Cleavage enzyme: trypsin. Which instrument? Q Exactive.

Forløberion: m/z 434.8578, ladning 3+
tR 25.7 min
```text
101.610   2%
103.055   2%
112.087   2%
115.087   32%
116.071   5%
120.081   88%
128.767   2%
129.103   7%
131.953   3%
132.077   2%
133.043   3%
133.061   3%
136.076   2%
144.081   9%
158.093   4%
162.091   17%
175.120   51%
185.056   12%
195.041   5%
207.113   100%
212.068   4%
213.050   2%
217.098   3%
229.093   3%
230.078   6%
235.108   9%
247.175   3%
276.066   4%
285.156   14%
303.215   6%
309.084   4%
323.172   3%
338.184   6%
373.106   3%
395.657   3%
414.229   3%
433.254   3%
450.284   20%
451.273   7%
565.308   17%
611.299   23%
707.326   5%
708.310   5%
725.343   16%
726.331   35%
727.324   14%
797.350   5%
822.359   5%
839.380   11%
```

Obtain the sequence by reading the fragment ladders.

For precursor m/z 434.8578 and charge 3+: neutral mass 1301.552 Da.

From the C-terminus, the y series, with water plus one proton (19.018) as its origin:
y1 175.120: +156.102 = R
y2 303.215: +128.095 = K
y3 450.284: +147.069 = F
y4 565.308: +115.024 = D
y5 725.343: +160.035 = C(+57.02)
y6 839.380: +114.037 = N
From the final y ion to the whole peptide (MH+): 463.18 = residues left unassigned

Result: [463.18]NC[Carbamidomethyl]DFKR, incomplete where a mass is shown.

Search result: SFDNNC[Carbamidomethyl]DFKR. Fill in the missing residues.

The gap of 463.18 is SFDN, calculated 463.170.
Calculated mass 1301.546 Da; observed 1301.552 Da.

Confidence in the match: 99%
Annotated peaks: 175.12 y1 +R, 303.22 y2 +K, 450.28 y3 +F, 565.31 y4 +D, 725.34 y5 +C[Carbamidomethyl], 839.38 y6 +N, 235.11 b2 +SF, 158.09 y1-NH3, 433.25 y3-NH3, 707.33 y5-H2O, 708.31 y5-NH3, 822.36 y6-NH3, 217.10 b2-H2O, 207.11 a2, 229.09 NN internal, 230.08 DN internal, 276.07 C[Carbamidomethyl]D internal, 112.09 immonium R-NH3, 120.08 immonium F, 133.04 immonium C(cam)